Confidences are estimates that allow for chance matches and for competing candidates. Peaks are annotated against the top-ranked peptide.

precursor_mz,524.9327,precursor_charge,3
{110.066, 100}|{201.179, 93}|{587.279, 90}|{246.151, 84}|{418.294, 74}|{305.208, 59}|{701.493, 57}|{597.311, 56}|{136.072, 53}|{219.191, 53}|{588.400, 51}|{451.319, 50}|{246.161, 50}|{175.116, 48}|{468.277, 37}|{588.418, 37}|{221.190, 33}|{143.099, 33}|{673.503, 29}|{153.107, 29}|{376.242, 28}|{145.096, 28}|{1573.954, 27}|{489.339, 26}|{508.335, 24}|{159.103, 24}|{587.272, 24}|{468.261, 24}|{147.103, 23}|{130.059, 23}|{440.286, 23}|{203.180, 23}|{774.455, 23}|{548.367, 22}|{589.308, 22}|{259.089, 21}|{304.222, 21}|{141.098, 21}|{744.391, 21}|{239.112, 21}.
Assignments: 175.116 is y1, 587.279 is y5, 468.277 is b1, 597.311 is b2, 744.391 is b3, 440.286 is a1
Putative peptide: (itraq8)-YEFELPEDAR
Reliability: confident, 99%
Mods: an iTRAQ 8-plex tag on the N-terminus | Elemental formula: C64[13C]7H105N16[15N]O23 | Theoretical neutral mass: 1571.7774 Da | Matched intensity: 17% | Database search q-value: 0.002 | Order not shown by the fragments: E4-L5, P6-A9

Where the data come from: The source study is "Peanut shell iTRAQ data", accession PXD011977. Biological source: Arachis hypogaea. Recorded for this sample: run type: fraction series; material: shell; extract: high-pH reversed-phase peptide fraction; itraq channels: mixed treatment conditions. Digestion: trypsin. Tandem mass spectra were obtained on TripleTOF 5600.